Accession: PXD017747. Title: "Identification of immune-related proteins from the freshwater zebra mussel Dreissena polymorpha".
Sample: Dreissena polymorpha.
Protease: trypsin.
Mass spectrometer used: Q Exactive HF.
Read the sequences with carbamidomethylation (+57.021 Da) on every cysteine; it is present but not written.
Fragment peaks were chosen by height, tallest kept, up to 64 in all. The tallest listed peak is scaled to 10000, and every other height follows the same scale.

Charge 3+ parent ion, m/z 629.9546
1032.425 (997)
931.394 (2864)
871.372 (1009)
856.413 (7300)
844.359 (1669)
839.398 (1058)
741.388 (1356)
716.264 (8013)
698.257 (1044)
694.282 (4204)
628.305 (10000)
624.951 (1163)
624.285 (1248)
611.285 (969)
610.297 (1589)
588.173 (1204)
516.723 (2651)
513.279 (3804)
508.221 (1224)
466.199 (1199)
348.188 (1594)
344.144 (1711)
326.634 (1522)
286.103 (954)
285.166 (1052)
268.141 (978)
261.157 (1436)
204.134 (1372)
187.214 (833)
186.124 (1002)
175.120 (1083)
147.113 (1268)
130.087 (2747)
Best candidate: QRLDDLDTSKGECSGGK, carrying a sodium ion in place of a proton (+21.982 Da) at an undetermined site (0.90)
Source protein: Superoxide dismutase copper/zinc binding domain-containing protein (DPMN_117744, A0A9D4JL19); Location: 61-77; Species: Dreissena polymorpha
Marked peaks:
  130.087 y1-NH3
  147.113 y1
  186.124 y2-H2O
  204.134 y2
  261.157 y3
  268.141 b2-NH3
  285.166 b2
  344.144 internal LDD
  348.188 y4
  466.199 y9(2+)
  508.221 y5
  513.279 b4
  516.723 y10(2+)
  610.297 b5-H2O
  611.285 b5-NH3
  624.285 precursor-NH3(3+)
  628.305 b5
  698.257 y7-H2O
  716.264 y7
  741.388 b6
  839.398 b7-NH3
  844.359 y8
  856.413 b7
  871.372 b16(2+)
  931.394 y9